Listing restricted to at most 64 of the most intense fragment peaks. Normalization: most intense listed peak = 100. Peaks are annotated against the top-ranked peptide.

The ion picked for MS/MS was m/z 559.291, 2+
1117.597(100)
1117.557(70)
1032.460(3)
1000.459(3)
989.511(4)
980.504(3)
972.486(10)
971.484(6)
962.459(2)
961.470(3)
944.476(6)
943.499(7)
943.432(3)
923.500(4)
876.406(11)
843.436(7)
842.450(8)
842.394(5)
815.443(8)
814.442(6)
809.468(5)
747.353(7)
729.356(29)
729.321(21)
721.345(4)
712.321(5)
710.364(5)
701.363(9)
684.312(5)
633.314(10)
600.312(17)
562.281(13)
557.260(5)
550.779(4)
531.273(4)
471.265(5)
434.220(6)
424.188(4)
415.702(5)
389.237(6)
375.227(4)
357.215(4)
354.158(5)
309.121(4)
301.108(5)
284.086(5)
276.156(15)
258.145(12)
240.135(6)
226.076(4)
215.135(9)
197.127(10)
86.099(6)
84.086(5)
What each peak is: L/I immonium = 86.099 | y2-H2O = 258.145 | y2 = 276.156 | y3 = 389.237 | y7-H2O^2 = 415.702 | b4 = 471.265 | p-NH3^2 = 550.779 | b5 = 600.312 | a6 = 701.363 | b6-NH3 = 712.321 | b6 = 729.356 | a7 = 814.442 | b7 = 842.450 | y8 = 961.470 | b8 = 971.484
Interpretation: RLSNEEIEK
Conf.: 0.98
Close rivals: none found
Calculated mass: 1116.5775 Da
Matched intensity: 26%
Bonds covered: 6 of 8
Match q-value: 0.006
Order not shown by the fragments: L2-N4

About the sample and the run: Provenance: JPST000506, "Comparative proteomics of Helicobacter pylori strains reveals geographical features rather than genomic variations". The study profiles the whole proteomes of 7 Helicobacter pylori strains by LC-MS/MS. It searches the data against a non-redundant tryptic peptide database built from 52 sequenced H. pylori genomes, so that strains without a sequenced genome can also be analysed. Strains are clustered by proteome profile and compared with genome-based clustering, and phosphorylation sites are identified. Conditions of this sample: organism: Helicobacter pylori. enzyme=trypsin.